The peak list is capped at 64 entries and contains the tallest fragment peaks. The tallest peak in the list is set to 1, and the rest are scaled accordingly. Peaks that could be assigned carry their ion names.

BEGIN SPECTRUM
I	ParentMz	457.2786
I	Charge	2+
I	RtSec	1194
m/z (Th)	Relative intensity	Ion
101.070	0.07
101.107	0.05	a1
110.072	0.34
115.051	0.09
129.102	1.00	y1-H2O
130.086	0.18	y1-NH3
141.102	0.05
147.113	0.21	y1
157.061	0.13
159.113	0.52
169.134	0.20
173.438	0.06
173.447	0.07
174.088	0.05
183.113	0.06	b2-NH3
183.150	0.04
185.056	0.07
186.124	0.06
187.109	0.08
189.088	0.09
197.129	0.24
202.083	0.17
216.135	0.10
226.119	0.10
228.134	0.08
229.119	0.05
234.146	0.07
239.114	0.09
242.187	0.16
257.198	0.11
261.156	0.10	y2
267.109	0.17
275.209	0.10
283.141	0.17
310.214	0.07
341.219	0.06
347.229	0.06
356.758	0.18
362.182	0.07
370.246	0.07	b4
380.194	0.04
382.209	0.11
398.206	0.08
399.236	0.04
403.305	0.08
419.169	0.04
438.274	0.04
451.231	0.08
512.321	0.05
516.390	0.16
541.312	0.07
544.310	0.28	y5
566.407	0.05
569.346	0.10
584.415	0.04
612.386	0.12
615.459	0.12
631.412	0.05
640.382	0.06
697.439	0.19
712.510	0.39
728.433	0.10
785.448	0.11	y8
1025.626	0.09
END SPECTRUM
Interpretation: KAAVPSVNK
Chance of being right: 0.90
Modifications: none
Precursor mass error: +3.7 ppm
Cleavages seen: 4 of 8
Source protein: Protein MANBAL (MANBAL, Q9NQG1)
Protein positions: 67-75
Species: Homo sapiens
Residues the ladder does not order: A2-V4, P5-V7

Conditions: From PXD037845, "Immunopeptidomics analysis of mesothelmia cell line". Sample organism: Homo sapiens. No protease was added before measurement. Spectra were acquired on Orbitrap Fusion.